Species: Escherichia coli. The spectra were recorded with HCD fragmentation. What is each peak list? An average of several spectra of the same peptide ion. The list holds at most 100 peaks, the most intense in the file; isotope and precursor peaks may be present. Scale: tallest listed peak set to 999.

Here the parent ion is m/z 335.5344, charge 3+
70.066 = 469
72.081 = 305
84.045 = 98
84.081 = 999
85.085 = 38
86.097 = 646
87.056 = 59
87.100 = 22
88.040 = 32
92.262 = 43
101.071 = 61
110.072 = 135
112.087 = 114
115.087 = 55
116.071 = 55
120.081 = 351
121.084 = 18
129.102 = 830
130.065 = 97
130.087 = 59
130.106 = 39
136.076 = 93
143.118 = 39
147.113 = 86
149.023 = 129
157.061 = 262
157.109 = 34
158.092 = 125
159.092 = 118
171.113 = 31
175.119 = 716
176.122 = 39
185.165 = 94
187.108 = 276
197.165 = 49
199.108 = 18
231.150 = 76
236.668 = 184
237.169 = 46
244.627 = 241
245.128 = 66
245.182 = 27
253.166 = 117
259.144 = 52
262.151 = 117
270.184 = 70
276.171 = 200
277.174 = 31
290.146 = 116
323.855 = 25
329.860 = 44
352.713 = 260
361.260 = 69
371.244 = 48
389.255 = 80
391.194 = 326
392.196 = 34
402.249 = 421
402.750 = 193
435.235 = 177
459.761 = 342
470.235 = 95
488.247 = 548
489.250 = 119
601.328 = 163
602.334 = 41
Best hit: KFKLPTDR
Confidence: 99%
Other candidates: none found
Formula: C46H77N13O12; Calculated mass: 1003.5815 Da; Share of listed intensity explained: 53%; Backbone bonds with an ion: 6 of 7; Protein: Universal stress protein F (uspF, P37903); Location: 78-85; Taxon: Escherichia coli; Residues whose order the peaks leave open: K1-F2
Identified fragments:
- P immonium, 70.066
- K-17 immonium, 84.081
- K-17 immonium isotope, 85.085
- L/I immonium, 86.097
- L/I immonium isotope, 87.100
- D immonium, 88.040
- R-17 immonium, 112.087
- F immonium, 120.081
- F immonium isotope, 121.084
- y1-18, 157.109
- y1-17, 158.092
- y1, 175.119
- y1 isotope, 176.122
- y4(2+), 244.627
- y4(2+) isotope, 245.128
- b2-17, 259.144
- b2, 276.171
- b2 isotope, 277.174
- y2, 290.146
- precursor-17(3+), 329.860
- internal FKL, 389.255
- y3, 391.194
- y3 isotope, 392.196
- y4-18, 470.235
- y4, 488.247
- y4 isotope, 489.250
- y5, 601.328
- y5 isotope, 602.334